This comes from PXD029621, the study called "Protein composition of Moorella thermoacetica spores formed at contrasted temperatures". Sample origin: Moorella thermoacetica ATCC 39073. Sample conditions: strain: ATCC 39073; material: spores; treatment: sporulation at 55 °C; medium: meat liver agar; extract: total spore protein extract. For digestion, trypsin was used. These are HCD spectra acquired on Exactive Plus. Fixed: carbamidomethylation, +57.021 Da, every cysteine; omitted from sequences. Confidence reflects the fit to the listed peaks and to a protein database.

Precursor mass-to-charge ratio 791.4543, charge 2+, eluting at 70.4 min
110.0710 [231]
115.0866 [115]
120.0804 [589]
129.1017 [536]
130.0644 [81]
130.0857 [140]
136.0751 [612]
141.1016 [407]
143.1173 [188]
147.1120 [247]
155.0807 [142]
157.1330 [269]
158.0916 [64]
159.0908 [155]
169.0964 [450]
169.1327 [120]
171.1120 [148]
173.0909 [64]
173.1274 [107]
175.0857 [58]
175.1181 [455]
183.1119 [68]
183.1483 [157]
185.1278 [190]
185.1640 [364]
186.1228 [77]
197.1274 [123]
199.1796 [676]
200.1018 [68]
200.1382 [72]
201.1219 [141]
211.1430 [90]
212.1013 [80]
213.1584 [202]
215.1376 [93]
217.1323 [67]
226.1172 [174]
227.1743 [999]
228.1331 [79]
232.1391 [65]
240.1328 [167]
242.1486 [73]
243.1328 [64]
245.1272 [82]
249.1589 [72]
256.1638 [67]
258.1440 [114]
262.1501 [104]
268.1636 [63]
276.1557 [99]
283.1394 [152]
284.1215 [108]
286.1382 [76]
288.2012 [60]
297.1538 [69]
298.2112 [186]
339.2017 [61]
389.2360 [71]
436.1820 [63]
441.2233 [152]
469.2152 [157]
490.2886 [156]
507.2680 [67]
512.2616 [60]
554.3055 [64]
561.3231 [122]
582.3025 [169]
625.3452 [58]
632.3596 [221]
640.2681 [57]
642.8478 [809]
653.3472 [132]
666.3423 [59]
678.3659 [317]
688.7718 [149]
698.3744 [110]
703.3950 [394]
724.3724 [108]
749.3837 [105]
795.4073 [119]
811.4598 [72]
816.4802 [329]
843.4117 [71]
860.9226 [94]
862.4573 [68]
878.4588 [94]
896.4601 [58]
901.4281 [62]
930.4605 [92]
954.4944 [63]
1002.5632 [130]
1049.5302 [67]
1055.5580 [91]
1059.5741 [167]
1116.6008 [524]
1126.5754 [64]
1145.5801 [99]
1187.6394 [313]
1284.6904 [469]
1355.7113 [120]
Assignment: ILAPAGGWLAAATLEK
ID confidence: almost certain, 99%
Theoretical neutral mass: 1580.8926 Da
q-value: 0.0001
Measured neutral mass: 1580.894 Da
Peak labels: 129.1017 -> y1-H2O | 130.0857 -> y1-NH3 | 147.1120 -> y1 | 159.0908 -> imm. W | 199.1796 -> a2 | 226.1172 -> internal-PAG | 227.1743 -> b2 | 240.1328 -> internal-APA | 256.1638 -> internal-LAA | 258.1440 -> y2-H2O | 276.1557 -> y2 | 283.1394 -> internal-PAGG | 297.1538 -> internal-APAG | 298.2112 -> b3 | 389.2360 -> y3 | 469.2152 -> internal-PAGGW | 490.2886 -> y4 | 561.3231 -> y5 | 582.3025 -> internal-PAGGWL | 632.3596 -> y6 | 642.8478 -> y13++ | 678.3659 -> y14++ | 703.3950 -> y7 | 816.4802 -> y8 | 1002.5632 -> y9 | 1059.5741 -> y10 | 1116.6008 -> y11 | 1187.6394 -> y12 | 1284.6904 -> y13